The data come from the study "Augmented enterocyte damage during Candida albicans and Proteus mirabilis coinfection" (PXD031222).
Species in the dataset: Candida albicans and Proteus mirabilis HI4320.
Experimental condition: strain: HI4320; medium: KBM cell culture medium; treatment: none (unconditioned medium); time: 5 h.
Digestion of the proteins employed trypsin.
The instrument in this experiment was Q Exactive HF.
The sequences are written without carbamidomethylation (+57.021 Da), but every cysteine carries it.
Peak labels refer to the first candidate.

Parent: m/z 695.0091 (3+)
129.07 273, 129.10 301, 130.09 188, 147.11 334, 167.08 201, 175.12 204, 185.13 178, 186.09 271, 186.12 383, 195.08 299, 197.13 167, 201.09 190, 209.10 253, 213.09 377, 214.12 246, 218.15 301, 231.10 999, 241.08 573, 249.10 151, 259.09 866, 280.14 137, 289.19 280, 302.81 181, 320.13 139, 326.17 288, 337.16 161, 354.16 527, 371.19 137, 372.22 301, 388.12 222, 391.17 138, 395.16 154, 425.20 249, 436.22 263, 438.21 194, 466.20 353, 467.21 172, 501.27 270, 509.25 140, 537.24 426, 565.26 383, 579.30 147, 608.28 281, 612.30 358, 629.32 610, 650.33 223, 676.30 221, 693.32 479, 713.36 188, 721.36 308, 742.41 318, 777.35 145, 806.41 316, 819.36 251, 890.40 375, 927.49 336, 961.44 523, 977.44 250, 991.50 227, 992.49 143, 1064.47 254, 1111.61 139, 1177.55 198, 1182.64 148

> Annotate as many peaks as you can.
y1 +K 147.11 | y2 +A 218.15 | y3 +A 289.19 | y4 +M[+15.9949] 436.22 | y5 +E 565.26 | y6 +Q 693.32 | y7 +I 806.41 | y9 +GQ 991.50 | b2 +EE 259.09 | y1-H2O 129.10 | y1-NH3 130.09 | y4-CH4SO 372.22 | y5-CH4SO 501.27 | y6-CH4SO 629.32 | y6-NH3 676.30 | y7-CH4SO 742.41 | y9-CH4SO 927.49 | y11-CH4SO 1111.61 | y12-CH4SO 1182.64 | b2-H2O 241.08 | b3-H2O 354.16 | b4-H2O 425.20 | b7-H2O 819.36 | b8-H2O 890.40 | b9-H2O 961.44 | a2 231.10 | internal IA 185.13 | internal GQ 186.09 | internal AE 201.09 | internal HA 209.10 | internal HAA 280.14 | internal QHA 337.16 | internal IQE 371.19 | internal AEQH 466.20

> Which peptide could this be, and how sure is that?
EEIAEQHAALGQIQEM[+15.9949]AAK 0.99